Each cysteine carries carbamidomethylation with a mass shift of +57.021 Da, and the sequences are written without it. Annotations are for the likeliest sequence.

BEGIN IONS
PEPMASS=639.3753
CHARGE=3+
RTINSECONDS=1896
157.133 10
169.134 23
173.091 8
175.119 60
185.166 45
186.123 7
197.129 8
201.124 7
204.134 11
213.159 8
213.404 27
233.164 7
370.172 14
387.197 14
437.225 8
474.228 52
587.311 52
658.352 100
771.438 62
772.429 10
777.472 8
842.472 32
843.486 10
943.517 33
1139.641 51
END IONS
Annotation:
- 175.12: y(1) +R
- 387.20: y(3) +PD
- 474.23: y(4) +S
- 587.31: y(5) +L
- 658.35: y(6) +A
- 771.44: y(7) +L
- 842.47: y(8) +A
- 943.52: y(9) +T
- 1139.64: y(11) +PV
- 213.16: b(2) +VL
- 777.47: b(7)
- 370.17: y(3)-NH3
- 843.49: y(16)-H2O(2+)
- 185.17: a(2)
- 169.13: internal PV-CO
- 173.09: internal TA
- 186.12: internal KG
- 197.13: internal PV
- 201.12: internal VT
- 437.23: internal KGHN
Possible identities:
- VLKGHNKPVTALALSPDR (prob. 99%)
PTMs: none
Matched intensity: 90%
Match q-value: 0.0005
Organism: Dreissena polymorpha
Measured neutral mass: 1915.104 Da

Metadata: The sample originates from Dreissena polymorpha. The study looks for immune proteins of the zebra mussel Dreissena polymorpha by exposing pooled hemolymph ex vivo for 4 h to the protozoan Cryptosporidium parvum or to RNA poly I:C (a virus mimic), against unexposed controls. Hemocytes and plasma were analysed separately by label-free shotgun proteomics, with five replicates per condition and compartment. The proteins had been digested by trypsin. The data come from Q Exactive HF.